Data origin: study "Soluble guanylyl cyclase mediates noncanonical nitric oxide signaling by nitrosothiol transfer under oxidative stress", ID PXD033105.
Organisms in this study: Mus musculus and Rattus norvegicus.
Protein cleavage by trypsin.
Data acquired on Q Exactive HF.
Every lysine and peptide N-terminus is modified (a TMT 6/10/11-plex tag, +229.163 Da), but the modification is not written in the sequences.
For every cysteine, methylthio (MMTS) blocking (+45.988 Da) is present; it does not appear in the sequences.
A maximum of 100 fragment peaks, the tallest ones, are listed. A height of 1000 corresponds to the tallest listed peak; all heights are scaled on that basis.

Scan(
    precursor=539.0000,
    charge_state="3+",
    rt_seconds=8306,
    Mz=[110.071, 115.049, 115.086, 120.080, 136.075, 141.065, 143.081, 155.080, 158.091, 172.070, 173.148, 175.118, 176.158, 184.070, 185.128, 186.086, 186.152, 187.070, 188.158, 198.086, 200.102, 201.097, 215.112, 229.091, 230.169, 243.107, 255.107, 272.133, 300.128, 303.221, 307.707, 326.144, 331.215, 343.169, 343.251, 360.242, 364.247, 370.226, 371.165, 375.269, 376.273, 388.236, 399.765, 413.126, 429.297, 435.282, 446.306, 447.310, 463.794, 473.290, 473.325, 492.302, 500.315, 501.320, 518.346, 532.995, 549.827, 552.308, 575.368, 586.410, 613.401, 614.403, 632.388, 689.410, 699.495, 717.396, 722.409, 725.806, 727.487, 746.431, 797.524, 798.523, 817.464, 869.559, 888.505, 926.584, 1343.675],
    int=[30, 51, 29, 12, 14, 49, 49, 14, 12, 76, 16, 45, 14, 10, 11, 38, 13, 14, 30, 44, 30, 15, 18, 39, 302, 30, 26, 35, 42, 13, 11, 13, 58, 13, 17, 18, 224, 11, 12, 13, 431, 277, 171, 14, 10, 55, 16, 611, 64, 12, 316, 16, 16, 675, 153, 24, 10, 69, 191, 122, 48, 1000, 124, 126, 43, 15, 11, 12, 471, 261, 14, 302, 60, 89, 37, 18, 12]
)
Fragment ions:
| m/z | ion |
|---|---|
| 115.049 | GG internal |
| 115.086 | AA-CO internal |
| 143.081 | AA internal |
| 172.070 | GGG internal |
| 185.128 | IA internal |
| 186.086 | AGG internal |
| 200.102 | AAG internal |
| 229.091 | GGGG internal |
| 230.169 | intact tag |
| 243.107 | AGGG internal |
| 303.221 | a1 |
| 331.215 | b1 |
| 360.242 | a2 |
| 370.226 | b2-H2O |
| 376.273 | y1 |
| 388.236 | b2 |
| 429.297 | y2-H2O |
| 447.310 | y2 |
| 473.325 | a3 |
| 501.320 | b3 |
| 518.346 | y3 |
| 532.995 | precursor-H2O+++ |
| 575.368 | y4 |
| 586.410 | a4 |
| 614.403 | b4 |
| 632.388 | y5 |
| 689.410 | y6 |
| 699.495 | a5 |
| 727.487 | b5 |
| 746.431 | y7 |
| 798.523 | b6 |
| 817.464 | y8 |
| 869.559 | b7 |
| 888.505 | y9 |
| 926.584 | b8 |
Assignment: TGLLIAAGGGGAAK (prob. 0.99)
Mods: only the fixed ones; Theoretical neutral mass: 1613.9870 Da; Share of listed intensity explained: 82%; Observed mass: 1613.978 Da; Order taken from the database: none